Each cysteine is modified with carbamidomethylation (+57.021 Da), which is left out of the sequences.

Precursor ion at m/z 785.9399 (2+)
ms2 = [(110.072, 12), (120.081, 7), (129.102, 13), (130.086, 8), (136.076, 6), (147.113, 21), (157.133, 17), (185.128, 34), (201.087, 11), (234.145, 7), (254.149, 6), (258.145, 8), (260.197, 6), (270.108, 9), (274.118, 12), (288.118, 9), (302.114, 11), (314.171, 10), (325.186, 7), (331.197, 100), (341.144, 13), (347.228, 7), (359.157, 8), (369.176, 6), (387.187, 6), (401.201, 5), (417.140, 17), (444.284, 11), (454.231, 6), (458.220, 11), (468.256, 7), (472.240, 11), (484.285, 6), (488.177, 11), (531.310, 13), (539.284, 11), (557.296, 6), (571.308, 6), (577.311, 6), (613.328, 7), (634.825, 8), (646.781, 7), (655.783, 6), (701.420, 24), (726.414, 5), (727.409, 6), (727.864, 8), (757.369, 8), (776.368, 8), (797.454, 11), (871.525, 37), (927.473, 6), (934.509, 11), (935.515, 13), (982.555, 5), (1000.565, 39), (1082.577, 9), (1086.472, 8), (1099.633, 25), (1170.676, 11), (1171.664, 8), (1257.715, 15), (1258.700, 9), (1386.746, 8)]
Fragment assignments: {"y1": 147.11, "y2": 234.15, "y3": 331.20, "y4": 444.28, "y5": 531.31, "y7": 701.42, "y9": 871.53, "y10": 1000.57, "y11": 1099.63, "y12": 1170.68, "y13": 1257.72, "y14": 1386.75, "b2": 185.13, "b3": 314.17, "b4": 401.20, "b5": 472.24, "b6": 571.31, "b8": 757.37, "b10": 927.47, "y1-H2O": 129.10, "y1-NH3": 130.09, "y10-H2O": 982.56, "b5-H2O": 454.23, "a2": 157.13, "internal AE": 201.09, "internal SAV": 258.15, "internal AES-H2O": 270.11, "internal AES": 288.12, "internal AESA": 359.16, "internal ESAV": 387.19}
Peptide matches:
  IAESAVEGIGLSIPSK [99%]
Theoretical neutral mass: 1569.8614 Da; Explained intensity: 63%; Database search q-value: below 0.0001; Taxon: Bacillus atrophaeus; Residues the ladder does not order: I1-A2
Further peaks fit a co-eluting peptide: DWDAFHAIEHSLK (2+), giving y2 260.20, b2 302.11, y3 347.23, b3 417.14, y4 484.29, b4 488.18, y5 613.33, y6 726.41, y7 797.45, y8 934.51

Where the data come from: Sample origin: Bacillus atrophaeus ATCC 9372. The protease here was trypsin. The spectra were recorded on Q Exactive HF.